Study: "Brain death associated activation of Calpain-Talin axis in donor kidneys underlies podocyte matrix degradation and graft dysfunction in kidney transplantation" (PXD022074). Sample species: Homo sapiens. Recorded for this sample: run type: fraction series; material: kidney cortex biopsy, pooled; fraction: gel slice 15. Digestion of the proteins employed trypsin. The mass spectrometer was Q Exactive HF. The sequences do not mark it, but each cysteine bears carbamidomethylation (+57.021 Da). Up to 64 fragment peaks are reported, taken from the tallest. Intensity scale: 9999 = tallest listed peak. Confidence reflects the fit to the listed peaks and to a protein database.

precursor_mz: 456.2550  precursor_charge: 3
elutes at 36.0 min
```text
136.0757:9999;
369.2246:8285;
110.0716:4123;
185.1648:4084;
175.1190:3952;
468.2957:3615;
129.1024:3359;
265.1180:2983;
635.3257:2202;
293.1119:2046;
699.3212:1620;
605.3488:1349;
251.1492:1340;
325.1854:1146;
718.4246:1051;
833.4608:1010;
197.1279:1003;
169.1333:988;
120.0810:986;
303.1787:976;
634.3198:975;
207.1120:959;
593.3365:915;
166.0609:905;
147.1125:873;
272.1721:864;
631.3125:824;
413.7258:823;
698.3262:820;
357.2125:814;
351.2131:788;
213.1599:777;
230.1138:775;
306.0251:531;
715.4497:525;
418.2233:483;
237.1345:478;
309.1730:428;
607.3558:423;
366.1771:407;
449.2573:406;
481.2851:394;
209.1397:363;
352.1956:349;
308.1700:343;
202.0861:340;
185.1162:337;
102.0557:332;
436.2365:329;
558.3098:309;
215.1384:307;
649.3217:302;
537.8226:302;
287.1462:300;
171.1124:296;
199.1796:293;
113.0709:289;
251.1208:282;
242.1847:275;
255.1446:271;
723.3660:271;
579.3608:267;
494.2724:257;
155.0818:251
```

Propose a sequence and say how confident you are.
YEIKDIHVPPR (confidence 99%)

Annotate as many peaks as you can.
136.0757: imm(Y) | 369.2246: y3+ | 110.0716: imm(H) | 175.1190: y1+ | 468.2957: y4+ | 265.1180: a2+ | 293.1119: b2+ | 605.3488: y5+ | 251.1492: IH internal | 718.4246: y6+ | 833.4608: y7+ | 197.1279: VP internal | 169.1333: VP-CO internal | 303.1787: y5++ | 593.3365: y10-H2O++ | 272.1721: y2+ | 631.3125: b5-H2O+ | 357.2125: IKD internal | 351.2131: y6-NH3++ | 237.1345: HV internal | 366.1771: DIH internal | 481.2851: y8++ | 209.1397: HV-CO internal | 352.1956: y3-NH3+ | 185.1162: y3++ | 102.0557: imm(E) | 649.3217: b5+ | 537.8226: y9++ | 242.1847: IK internal | 255.1446: y2-NH3+ | 494.2724: KDIH internal